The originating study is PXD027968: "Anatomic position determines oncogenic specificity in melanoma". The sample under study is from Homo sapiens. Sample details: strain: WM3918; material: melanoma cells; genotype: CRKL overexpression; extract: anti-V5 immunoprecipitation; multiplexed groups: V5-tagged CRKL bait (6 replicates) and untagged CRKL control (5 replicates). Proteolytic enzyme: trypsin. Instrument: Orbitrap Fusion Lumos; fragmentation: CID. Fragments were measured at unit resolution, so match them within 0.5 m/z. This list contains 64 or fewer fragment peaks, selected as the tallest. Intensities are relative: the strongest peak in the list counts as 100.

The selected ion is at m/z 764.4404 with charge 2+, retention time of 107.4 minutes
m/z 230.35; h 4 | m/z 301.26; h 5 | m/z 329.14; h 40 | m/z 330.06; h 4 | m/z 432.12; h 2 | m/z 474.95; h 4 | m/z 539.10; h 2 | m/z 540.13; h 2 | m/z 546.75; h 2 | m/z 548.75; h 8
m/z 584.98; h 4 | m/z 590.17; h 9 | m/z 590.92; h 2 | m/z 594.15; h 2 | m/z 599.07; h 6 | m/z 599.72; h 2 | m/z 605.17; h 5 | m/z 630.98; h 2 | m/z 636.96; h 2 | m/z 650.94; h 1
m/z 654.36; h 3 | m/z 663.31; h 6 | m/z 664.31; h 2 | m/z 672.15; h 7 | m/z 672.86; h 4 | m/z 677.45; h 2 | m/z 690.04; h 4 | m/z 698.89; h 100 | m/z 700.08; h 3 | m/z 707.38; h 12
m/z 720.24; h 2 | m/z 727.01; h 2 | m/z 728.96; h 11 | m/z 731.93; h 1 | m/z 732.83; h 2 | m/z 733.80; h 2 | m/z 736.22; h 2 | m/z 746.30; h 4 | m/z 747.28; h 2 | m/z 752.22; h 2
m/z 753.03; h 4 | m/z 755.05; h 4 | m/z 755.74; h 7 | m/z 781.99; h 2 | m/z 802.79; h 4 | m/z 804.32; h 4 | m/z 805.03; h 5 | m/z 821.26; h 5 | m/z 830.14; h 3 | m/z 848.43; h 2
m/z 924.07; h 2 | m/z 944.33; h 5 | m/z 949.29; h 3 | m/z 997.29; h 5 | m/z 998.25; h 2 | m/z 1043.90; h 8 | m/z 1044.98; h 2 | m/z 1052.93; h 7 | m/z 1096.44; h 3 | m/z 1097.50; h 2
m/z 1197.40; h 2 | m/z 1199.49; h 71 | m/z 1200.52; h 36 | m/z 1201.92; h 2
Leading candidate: [+229.1629]-VPPAINQFTQAL
Reliability: confident, 99%
Alternatives: none
Modifications: a TMT 6/10/11-plex tag on the N-terminus
Elemental formula: C68[13C]4H115N16[15N]O19
Monoisotopic mass: 1526.8660 Da
Precursor error: +0.2 ppm
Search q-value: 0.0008
Source protein: Large ribosomal subunit protein eL8 (RPL7A, P62424)
Organism: Homo sapiens
Precursor neutral mass: 1526.866 Da
Order not shown by the fragments: P2-I5, N6-F8, T9-L12
Assigned peaks: 1199.49 -> y11; 329.14 -> b1; 1200.52 -> y11 M+1; 707.38 -> b5; 301.26 -> a1; 821.26 -> y7; 1096.44 -> b8; 1097.50 -> b8 M+1; 432.12 -> y4